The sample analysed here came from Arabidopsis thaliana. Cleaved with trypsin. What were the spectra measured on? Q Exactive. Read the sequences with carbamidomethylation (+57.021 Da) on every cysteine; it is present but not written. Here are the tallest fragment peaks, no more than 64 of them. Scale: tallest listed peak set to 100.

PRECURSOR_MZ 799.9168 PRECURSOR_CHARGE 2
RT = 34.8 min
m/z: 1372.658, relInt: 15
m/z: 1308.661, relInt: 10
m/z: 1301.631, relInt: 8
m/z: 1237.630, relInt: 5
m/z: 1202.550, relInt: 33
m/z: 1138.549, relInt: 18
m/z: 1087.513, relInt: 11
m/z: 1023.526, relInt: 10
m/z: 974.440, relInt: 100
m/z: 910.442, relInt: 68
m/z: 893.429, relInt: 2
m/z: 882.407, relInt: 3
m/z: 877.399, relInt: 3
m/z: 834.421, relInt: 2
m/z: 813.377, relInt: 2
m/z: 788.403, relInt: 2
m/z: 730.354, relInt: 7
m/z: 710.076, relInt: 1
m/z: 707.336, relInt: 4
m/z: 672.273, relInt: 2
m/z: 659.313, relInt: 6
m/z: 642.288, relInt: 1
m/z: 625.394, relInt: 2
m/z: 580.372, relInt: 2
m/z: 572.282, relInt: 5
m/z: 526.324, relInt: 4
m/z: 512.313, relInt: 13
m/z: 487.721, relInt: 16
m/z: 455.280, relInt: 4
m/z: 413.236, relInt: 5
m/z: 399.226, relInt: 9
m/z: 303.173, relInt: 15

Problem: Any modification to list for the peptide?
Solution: Yes. To be listed: oxidation on M8.

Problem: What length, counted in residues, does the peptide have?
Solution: Length: 15 residues.

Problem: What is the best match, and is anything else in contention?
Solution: LLAVDIPM[+15.9949]ASGPDQR (99%)

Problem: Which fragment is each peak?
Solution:
303.17	y_2
399.23	int LAVD
487.72	y_9²⁺
512.31	b_5
572.28	y_5
625.39	b_6
642.29	y_6-NH3
659.31	y_6
730.35	y_7
877.40	y_8
910.44	y_9-CH4SO
974.44	y_9
1023.53	y_10-CH4SO
1087.51	y_10
1138.55	y_11-CH4SO
1202.55	y_11
1237.63	y_12-CH4SO
1301.63	y_12
1308.66	y_13-CH4SO
1372.66	y_13